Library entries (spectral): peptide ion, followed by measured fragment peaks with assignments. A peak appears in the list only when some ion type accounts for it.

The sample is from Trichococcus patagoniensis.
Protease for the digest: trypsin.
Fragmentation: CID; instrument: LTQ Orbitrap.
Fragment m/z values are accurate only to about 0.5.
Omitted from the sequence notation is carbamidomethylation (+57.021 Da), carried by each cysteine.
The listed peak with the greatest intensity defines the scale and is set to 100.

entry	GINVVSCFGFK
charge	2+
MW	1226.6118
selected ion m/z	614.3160
n	mz	int	assignment
1	284.90	7	b3
2	356.06	4	a4
3	383.83	51	b4
4	483.22	28	b5
5	529.05	7	y9++
6	570.00	20	b6
7	658.20	16	y5
8	745.14	70	y6
9	826.04	9	y7-H2O
10	844.23	100	y7
11	860.24	7	b8-NH3
12	934.15	24	b9
13	943.17	22	y8
14	1057.25	20	y9
15	1063.19	11	b10-H2O
16	1081.21	8	b10
Reliability: 0.99

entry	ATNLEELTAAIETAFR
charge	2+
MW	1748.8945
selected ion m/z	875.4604
n	mz	int	assignment
1	372.07	16	a4
2	393.09	13	y3
3	494.25	53	y4
4	623.35	74	y5
5	639.99	11	b6-H2O
6	658.25	13	b6
7	771.15	55	b7
8	789.11	28	y7-H2O or y14++
9	807.34	100	y7
10	854.19	48	b8-H2O
11	943.23	56	b9
12	996.27	20	b10-H2O
13	1014.17	89	b10
14	1092.48	13	y10
15	1109.23	27	b11-H2O
16	1110.42	17	b11-H2O isotope
17	1127.23	100	b11
18	1221.72	32	y11
19	1256.22	92	b12
20	1350.32	17	y12
21	1357.35	54	b13
Reliability: 0.99

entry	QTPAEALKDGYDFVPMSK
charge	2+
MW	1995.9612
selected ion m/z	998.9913
n	mz	int	assignment
1	462.10	100	y4
2	561.11	11	y5
3	708.09	90	y6
4	823.38	13	y7
5	839.42	7	b8
6	884.34	60	y16++
7	936.21	15	b9-H2O
8	954.16	20	b9
9	989.62	31	prec-H2O++
10	1043.33	23	y9
11	1158.21	21	y10
12	1286.44	30	y11
13	1470.46	27	y13
14	1471.66	10	y13 isotope
15	1535.59	57	b14
16	1599.63	14	y14
17	1767.64	11	y16
Reliability: 0.99

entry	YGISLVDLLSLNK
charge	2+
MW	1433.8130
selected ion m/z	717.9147
n	mz	int	assignment
1	461.10	100	y4
2	506.28	21	a5
3	574.05	8	y5
4	633.06	37	b6
5	687.51	18	y6
6	708.96	34	prec-H2O++
7	802.26	55	y7
8	901.39	19	y8
9	974.10	70	b9
10	1014.56	44	y9
11	1015.47	8	y9 isotope
12	1101.69	70	y10
13	1288.75	9	b12
Reliability: 0.99

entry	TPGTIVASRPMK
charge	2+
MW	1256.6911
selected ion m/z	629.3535
n	mz	int	assignment
1	238.12	9	b3-H2O
2	339.19	15	b4-H2O
3	375.10	16	y3
4	470.16	17	b5
5	530.42	35	y10++
6	556.33	8	b11++
7	618.17	17	y5
8	620.28	100	prec-H2O++
9	689.36	53	y6
10	690.51	8	y6 isotope
11	788.30	60	y7
12	789.33	17	y7 isotope
13	883.50	28	b9
14	901.32	22	y8
15	1002.57	13	y9
16	1059.65	21	y10
17	1111.30	7	b11
Reliability: 0.99